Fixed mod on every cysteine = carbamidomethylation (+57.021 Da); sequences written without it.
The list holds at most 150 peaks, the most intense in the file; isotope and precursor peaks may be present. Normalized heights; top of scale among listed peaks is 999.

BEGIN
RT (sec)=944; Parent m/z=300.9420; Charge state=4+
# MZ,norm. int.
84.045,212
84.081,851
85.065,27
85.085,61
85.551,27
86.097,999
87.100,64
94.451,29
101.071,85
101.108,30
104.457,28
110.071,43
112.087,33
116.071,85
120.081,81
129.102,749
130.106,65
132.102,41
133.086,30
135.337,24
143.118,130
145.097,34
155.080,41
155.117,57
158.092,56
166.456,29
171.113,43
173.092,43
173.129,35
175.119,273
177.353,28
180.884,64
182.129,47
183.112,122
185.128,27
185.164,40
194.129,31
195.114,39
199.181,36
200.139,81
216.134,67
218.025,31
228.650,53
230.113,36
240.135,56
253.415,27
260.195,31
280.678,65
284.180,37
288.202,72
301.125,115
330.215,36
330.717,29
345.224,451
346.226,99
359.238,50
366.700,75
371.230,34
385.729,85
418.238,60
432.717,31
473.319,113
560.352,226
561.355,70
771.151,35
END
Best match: LKATQVSKGIR [secure]
Calculated mass: 1199.7350 Da; Matched intensity: 58%; Cleavages seen: 6 of 10; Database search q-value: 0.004; Observed mass: 1199.739 Da
Assigned peaks:
84.045 → immonium Q-NH3
84.081 → immonium K-NH3
85.085 → immonium K-NH3+i
86.097 → immonium L/I
87.100 → immonium L/I+i
101.071 → immonium Q
101.108 → immonium K
112.087 → immonium R-NH3
158.092 → y1-NH3
175.119 → y1
228.650 → y4-NH3(2+)
280.678 → y5(2+)
288.202 → y2
330.215 → y6(2+)
330.717 → y6(2+)+i
345.224 → y3
346.226 → y3+i
385.729 → y7-NH3(2+)
473.319 → y4
560.352 → y5
561.355 → y5+i

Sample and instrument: Derived from Mus musculus. The protein sample was treated with trypsin for digestion. Data acquired on Q Exactive.